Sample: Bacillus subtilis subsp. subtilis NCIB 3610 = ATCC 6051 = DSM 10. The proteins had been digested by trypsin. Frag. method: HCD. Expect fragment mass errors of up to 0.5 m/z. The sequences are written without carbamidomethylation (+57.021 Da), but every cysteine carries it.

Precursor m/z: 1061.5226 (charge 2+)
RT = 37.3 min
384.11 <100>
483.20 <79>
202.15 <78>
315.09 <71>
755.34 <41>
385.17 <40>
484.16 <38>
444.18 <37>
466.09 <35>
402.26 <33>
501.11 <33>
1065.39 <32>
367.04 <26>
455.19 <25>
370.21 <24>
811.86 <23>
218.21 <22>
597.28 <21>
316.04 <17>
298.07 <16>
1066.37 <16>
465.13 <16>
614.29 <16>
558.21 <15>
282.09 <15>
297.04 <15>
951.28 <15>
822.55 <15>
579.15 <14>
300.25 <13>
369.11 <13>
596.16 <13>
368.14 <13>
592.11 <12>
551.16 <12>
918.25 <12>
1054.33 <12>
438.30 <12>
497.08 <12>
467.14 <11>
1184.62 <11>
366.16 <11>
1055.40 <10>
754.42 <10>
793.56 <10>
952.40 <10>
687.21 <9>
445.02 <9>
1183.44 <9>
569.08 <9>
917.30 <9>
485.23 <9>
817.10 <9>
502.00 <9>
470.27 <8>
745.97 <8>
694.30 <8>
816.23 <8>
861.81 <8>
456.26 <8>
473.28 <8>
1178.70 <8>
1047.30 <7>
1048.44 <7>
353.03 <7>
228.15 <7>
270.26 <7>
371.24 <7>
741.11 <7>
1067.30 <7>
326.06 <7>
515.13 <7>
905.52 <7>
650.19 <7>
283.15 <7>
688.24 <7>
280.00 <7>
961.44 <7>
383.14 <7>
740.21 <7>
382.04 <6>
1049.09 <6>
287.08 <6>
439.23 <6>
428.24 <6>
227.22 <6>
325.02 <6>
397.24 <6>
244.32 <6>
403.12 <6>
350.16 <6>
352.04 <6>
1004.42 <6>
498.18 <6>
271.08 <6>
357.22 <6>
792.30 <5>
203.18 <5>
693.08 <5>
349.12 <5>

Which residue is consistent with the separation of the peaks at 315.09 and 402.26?
Between the peaks lies a gap of 87.17, matching serine (S), for which the residue mass is 87.03.

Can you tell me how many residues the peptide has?
Residues: 19.

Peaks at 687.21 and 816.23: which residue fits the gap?
The residue matching the gap of 129.02 is glutamate (E), residue mass 129.04.

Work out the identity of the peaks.
218.21 → y2+ +AK
444.18 → y4+ +PE
558.21 → y5+ +N
687.21 → y6+ +E
816.23 → y7+ +E
917.30 → y8+ +T
1054.33 → y9+ +H
1183.44 → y10+ +E
755.34 → y13++ +PID
202.15 → b2+ +SN
315.09 → b3+ +L
402.26 → b4+ +S
501.11 → b5+ +V
614.29 → b6+ +L
297.04 → b3-H2O+
298.07 → b3-NH3+
384.11 → b4-H2O+
483.20 → b5-H2O+
596.16 → b6-H2O+
597.28 → b6-NH3+
694.30 → b7-NH3+
287.08 → a3+
473.28 → a5+
403.12 → b4+ iso1
445.02 → y4+ iso1
502.00 → b5+ iso1

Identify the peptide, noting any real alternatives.
SNLSVLPIDEHTEENPEAK [99%]

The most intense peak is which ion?
m/z 384.11 is identified as b4-H2O+, representing the first 4 residues (SNLS), charge 1+ after loss of water.